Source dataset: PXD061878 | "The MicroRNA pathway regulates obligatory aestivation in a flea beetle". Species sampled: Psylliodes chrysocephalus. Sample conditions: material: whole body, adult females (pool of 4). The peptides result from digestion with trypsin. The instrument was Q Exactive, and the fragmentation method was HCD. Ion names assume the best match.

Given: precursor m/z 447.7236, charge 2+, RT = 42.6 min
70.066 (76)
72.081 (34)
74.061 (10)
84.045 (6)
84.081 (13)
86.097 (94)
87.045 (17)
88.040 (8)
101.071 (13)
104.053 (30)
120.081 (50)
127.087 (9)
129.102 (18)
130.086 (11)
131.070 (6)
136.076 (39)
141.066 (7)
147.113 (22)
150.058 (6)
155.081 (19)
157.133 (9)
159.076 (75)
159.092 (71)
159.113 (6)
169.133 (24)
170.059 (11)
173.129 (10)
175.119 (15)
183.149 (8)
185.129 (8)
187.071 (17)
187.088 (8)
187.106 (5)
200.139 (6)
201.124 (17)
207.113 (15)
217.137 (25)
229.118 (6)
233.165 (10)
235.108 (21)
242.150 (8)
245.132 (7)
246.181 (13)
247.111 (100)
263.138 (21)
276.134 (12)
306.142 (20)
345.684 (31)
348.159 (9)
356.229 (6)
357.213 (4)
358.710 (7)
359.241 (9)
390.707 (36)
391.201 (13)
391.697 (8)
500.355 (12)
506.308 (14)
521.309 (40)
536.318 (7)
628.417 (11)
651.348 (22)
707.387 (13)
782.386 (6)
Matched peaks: 150.06 (y1 +M), 247.11 (y2 +P), 348.16 (y3 +T), 235.11 (b2 +YA), 306.14 (b3 +A), 207.11 (a2), 70.07 (immonium P), 74.06 (immonium T), 84.05 (immonium Q-NH3), 86.10 (immonium L/I), 101.07 (immonium Q), 104.05 (immonium M), 136.08 (immonium Y)
Sequences that fit:
1. YAALQTPM: very likely
Monoisotopic mass: 893.4317 Da
Explained intensity: 34%
Cleavages seen: 5 of 7
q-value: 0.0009
Protein: Spectrin alpha chain (PSYICH_LOCUS6512, A0A9P0G8J2)
Location: 770-777
Organism: Psylliodes chrysocephalus
Measured neutral mass: 893.433 Da
Cleavage: one end was not made by the enzyme
Residues whose order the peaks leave open: Y1-A2, L4-Q5